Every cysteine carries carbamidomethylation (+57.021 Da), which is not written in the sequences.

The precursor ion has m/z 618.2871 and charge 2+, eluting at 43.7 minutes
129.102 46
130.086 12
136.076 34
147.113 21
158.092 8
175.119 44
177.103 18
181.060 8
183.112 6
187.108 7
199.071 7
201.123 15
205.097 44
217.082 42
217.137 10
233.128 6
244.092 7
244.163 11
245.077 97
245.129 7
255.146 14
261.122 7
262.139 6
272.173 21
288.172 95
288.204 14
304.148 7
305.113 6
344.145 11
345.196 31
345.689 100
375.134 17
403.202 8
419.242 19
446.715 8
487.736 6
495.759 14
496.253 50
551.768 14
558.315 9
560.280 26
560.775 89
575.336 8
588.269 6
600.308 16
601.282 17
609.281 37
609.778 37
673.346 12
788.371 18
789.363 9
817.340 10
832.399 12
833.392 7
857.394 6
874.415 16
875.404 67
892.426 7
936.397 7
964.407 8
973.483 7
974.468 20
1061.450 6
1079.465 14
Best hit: DEVSDN(deam)RFPR
P(correct): 99%
Elemental formula: C51H78N16O20 | Calculated monoisotopic mass: 1234.5578 Da | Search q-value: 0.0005 | Measured neutral mass: 1234.560 Da
Peak assignments:
129.102 46 unknown
130.086 12 unknown
136.076 34 unknown
147.113 21 unknown
158.092 8 y1-NH3
175.119 44 y1
177.103 18 unknown
181.060 8 unknown
183.112 6 unknown
187.108 7 int. VS
199.071 7 unknown
201.123 15 unknown
205.097 44 unknown
217.082 42 a2
217.137 10 unknown
233.128 6 unknown
244.092 7 unknown
244.163 11 unknown
245.077 97 b2
245.129 7 int. FP
255.146 14 y2-NH3
261.122 7 unknown
262.139 6 unknown
272.173 21 y2
288.172 95 unknown
288.204 14 unknown
304.148 7 unknown
305.113 6 unknown
344.145 11 b3
345.196 31 unknown
345.689 100 y5²⁺
375.134 17 unknown
403.202 8 y6²⁺
419.242 19 y3
446.715 8 y7²⁺
487.736 6 y8-NH3²⁺
495.759 14 unknown
496.253 50 y8²⁺
551.768 14 y9-H2O²⁺
558.315 9 y4-NH3
560.280 26 unknown
560.775 89 y9²⁺
575.336 8 y4
588.269 6 unknown
600.308 16 unknown
601.282 17 unknown
609.281 37 prec-H2O²⁺
609.778 37 prec-NH3²⁺
673.346 12 y5-NH3
788.371 18 y6-NH3
789.363 9 unknown
817.340 10 b7
832.399 12 unknown
833.392 7 unknown
857.394 6 unknown
874.415 16 y7-H2O
875.404 67 y7-NH3
892.426 7 y7
936.397 7 unknown
964.407 8 b8
973.483 7 y8-H2O
974.468 20 y8-NH3
1061.450 6 b9
1079.465 14 unknown

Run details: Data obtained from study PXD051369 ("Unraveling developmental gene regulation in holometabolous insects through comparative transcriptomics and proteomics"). Sample source (organism): Bombyx mori. Conditions of this sample: material: whole animal; time: egg, freshly laid (white); stage: egg. Peptides were generated by digestion with trypsin. MS instrument: Orbitrap Exploris 480 | fragmentation: HCD.